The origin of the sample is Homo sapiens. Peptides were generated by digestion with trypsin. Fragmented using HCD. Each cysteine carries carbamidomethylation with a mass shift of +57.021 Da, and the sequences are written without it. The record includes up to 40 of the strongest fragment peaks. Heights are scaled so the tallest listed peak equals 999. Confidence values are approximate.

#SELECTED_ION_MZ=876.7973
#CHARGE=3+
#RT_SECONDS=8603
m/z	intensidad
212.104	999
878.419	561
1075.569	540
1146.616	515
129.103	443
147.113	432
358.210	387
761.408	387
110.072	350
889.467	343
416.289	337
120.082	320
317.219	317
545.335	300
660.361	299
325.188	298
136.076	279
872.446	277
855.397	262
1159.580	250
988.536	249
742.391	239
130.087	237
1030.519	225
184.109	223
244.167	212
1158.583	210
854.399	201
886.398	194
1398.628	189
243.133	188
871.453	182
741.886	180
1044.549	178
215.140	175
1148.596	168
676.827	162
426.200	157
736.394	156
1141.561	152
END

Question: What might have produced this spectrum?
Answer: EENVKTVLMNPNIASVQTN(+0.98)EVGLK
Chance of being right: 99%
Alternative assignments: n/a

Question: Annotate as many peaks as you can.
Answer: y1 147.113, y3 317.219, y4 416.289, y5 545.335, y6 660.361, y7 761.408, y8 889.467, y9 988.536, y10 1075.569, y11 1146.616, b9 1044.549, b10 1158.583, b13++ 741.886, y1-H2O 129.103, y1-NH3 130.087, y8-H2O 871.453, y8-NH3 872.446, b10-NH3 1141.561, b12-NH3++ 676.827, internal NP-CO 184.109, internal NP 212.104, internal PNI 325.188, b13++ isotope 742.391, b10 isotope 1159.580

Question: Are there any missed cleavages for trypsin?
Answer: 1, after K5.

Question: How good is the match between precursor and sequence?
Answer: Compared with the calculated m/z (876.7898), the error amounts to +8.5 ppm.

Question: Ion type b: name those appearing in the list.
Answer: b9, b10 and b13.